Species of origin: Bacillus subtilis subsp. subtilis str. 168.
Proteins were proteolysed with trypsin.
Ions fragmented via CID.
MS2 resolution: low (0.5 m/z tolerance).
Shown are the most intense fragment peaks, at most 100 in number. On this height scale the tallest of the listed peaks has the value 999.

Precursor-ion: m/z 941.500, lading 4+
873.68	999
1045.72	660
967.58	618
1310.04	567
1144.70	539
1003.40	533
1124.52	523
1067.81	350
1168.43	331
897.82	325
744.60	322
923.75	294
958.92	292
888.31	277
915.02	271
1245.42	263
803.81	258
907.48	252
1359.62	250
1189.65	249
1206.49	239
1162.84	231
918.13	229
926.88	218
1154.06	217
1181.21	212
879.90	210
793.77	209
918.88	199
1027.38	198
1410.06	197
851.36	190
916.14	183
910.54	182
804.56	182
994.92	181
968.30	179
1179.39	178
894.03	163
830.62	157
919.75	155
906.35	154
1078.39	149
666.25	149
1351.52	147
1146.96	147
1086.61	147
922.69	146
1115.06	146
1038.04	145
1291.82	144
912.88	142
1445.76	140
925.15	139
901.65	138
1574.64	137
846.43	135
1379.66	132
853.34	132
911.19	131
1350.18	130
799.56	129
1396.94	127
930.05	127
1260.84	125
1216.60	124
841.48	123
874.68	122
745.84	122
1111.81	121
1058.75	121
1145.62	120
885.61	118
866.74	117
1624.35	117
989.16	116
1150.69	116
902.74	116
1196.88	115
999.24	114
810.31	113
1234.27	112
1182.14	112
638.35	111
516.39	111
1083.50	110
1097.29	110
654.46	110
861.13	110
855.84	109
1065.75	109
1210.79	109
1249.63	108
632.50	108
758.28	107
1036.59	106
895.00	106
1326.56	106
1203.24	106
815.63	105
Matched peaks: 873.68 -> y(8); 1045.72 -> y(10); 967.58 -> b(19)++; 1310.04 -> b(25)++; 1144.70 -> y(11); 1003.40 -> b(20)++; 1124.52 -> b(22)++; 1067.81 -> b(21)++; 744.60 -> y(7); 1245.42 -> b(24)++; 1359.62 -> b(26)++; 918.13 -> b(18)++; 1181.21 -> b(23)++; 1410.06 -> b(27)++; 1574.64 -> b(30)++; 799.56 -> b(8); 874.68 -> y(8) 13C; 1145.62 -> y(11) 13C; 516.39 -> y(5); 654.46 -> b(13)++
Plausible peptides:
1. LNGGAMRVPTPNVSLVDLVAELNQEVTAEEVNAALK via the M+1 peak: moderate, 65%
2. LNGGAMRVPTPNVSLVDLVAELNQ(deam)EVTAEEVNAALK: very weak, 5%
3. LN(deam)GGAMRVPTPNVSLVDLVAELNQEVTAEEVNAALK: very weak, 5%
4. LNGGAMRVPTPNVSLVDLVAELN(deam)QEVTAEEVNAALK: very weak, 5%